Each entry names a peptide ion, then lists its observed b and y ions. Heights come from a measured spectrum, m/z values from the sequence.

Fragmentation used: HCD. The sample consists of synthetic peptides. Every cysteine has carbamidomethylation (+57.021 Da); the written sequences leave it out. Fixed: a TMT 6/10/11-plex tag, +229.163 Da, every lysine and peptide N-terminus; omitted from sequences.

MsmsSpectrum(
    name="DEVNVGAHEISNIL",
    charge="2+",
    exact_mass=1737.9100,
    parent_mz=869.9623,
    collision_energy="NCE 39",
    msms=[(345.197, 19, "b1"), (474.240, 21, "b2"), (526.272, 52, "b8 2+"), (573.308, 17, "b3"), (590.793, 56, "b9 2+"), (633.346, 5, "y12 2+"), (647.335, 7, "b10 2+"), (687.351, 53, "b4"), (690.852, 4, "b11 2+"), (747.873, 3, "b12 2+"), (786.419, 20, "b5"), (825.446, 2, "y7"), (843.441, 60, "b6"), (914.478, 100, "b7"), (1051.537, 2, "b8")]
)

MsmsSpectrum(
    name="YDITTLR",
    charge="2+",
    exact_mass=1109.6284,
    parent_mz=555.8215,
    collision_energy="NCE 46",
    msms=[(175.119, 57, "y1"), (288.203, 7, "y2"), (389.251, 4, "y3"), (393.234, 13, "b1"), (490.298, 5, "y4"), (508.260, 100, "b2"), (603.382, 26, "y5"), (621.345, 21, "b3"), (718.409, 5, "y6"), (722.392, 13, "b4"), (823.440, 2, "b5")]
)

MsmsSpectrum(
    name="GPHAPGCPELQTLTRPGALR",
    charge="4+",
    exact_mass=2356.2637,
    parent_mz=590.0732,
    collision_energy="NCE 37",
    msms=[(175.119, 14, "y1"), (261.155, 73, "b3 2+"), (287.192, 16, "b1"), (288.203, 2, "y2"), (296.674, 21, "b4 2+"), (345.200, 2, "b5 2+"), (373.711, 7, "b6 2+"), (384.244, 16, "b2"), (442.277, 2, "y8 2+"), (453.726, 7, "b7 2+"), (484.616, 8, "y13 3+"), (492.801, 5, "y9 2+"), (513.314, 12, "y5"), (521.303, 51, "b3"), (537.959, 4, "y14 3+"), (556.830, 9, "y10 2+"), (566.774, 3, "b9 2+"), (589.317, 17, "y16 3+"), (592.340, 49, "b4"), (613.372, 24, "y11 2+"), (677.894, 12, "y12 2+"), (689.393, 1, "b5"), (726.420, 100, "y13 2+"), (746.415, 2, "b6"), (770.463, 1, "y7"), (806.435, 14, "y14 2+"), (834.946, 30, "y15 2+"), (883.473, 36, "y16 2+"), (906.445, 2, "b7"), (918.991, 2, "y17 2+")]
)

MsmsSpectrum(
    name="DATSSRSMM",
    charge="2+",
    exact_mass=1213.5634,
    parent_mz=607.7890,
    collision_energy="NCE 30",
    msms=[(150.058, 28, "y1"), (281.099, 21, "y2"), (345.197, 79, "b1"), (368.131, 3, "y3"), (416.234, 21, "b2"), (424.227, 100, "b6 2+"), (467.743, 41, "b7 2+"), (517.282, 21, "b3"), (524.232, 7, "y4"), (533.263, 55, "b8 2+"), (604.314, 24, "b4"), (611.264, 7, "y5"), (691.346, 17, "b5"), (698.296, 10, "y6"), (799.344, 14, "y7"), (870.381, 55, "y8")]
)